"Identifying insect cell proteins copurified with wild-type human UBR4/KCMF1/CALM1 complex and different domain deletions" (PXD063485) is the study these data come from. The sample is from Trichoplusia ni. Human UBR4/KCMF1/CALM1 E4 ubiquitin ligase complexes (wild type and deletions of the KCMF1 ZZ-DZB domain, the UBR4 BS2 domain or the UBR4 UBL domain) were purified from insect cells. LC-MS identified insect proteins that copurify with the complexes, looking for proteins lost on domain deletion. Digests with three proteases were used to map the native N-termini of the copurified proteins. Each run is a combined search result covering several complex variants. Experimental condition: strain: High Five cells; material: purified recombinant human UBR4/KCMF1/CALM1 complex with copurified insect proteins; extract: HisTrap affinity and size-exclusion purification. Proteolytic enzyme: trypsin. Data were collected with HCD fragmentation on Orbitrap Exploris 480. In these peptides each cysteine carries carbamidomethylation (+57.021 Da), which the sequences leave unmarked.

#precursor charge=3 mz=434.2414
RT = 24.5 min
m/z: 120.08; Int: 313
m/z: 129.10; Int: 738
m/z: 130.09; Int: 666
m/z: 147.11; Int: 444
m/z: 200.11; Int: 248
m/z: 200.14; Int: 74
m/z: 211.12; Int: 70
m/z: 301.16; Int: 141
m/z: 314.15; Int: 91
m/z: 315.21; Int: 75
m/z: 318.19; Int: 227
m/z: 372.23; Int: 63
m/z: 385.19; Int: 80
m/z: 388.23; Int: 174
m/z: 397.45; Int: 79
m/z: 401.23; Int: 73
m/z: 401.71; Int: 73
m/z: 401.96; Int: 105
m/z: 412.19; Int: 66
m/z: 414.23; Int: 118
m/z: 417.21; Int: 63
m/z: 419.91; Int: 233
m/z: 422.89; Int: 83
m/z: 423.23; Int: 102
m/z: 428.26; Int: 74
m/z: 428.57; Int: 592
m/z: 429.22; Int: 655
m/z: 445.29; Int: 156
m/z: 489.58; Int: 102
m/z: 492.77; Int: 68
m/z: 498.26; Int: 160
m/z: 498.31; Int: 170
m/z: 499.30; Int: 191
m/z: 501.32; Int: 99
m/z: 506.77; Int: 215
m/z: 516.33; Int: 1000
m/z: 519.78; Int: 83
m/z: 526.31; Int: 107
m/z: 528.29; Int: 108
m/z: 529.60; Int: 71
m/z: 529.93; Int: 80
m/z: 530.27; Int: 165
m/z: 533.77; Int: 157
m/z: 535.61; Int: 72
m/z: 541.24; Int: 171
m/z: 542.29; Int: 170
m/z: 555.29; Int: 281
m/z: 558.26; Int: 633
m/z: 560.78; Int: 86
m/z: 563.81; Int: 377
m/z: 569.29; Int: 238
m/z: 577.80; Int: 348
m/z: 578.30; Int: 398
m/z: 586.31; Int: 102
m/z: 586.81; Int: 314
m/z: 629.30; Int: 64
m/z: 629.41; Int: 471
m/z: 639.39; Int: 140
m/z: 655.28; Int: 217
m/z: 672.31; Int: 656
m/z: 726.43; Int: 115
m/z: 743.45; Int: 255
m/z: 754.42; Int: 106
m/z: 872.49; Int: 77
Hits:
- [Carbamyl]-RTQENLARAAK, probability 0.90
Chemical formula: C52H93N21O18
Monoisotopic mass: 1299.7007 Da
Precursor error: +1.2 ppm
Bonds covered: 10 of 10
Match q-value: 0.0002
Source protein: Eukaryotic translation initiation factor 3 subunit H (LOC113501042, A0A7E5WAY5)
Location: 261-271
Taxon: Trichoplusia ni
Observed mass: 1299.702 Da
Fragment matches:
- 129.10: y1-H2O
- 130.09: y1-NH3
- 147.11: y1
- 200.11: b1
- 200.14: y2-H2O
- 301.16: b2
- 315.21: y6++
- 372.23: y7++
- 401.23: a3
- 412.19: b3-NH3
- 428.26: y4-NH3
- 428.57: prec-NH3+++
- 429.22: b3
- 445.29: y4
- 498.26: b8-NH3++
- 499.30: y5-NH3
- 506.77: b8++
- 516.33: y5
- 530.27: a4
- 533.77: b9-NH3++
- 541.24: b4-NH3
- 542.29: b9++
- 558.26: b4
- 569.29: b10-NH3++
- 577.80: b10++
- 578.30: b10++ isotope
- 629.41: y6
- 655.28: b5-NH3
- 672.31: b5
- 726.43: y7-NH3
- 743.45: y7
- 872.49: y8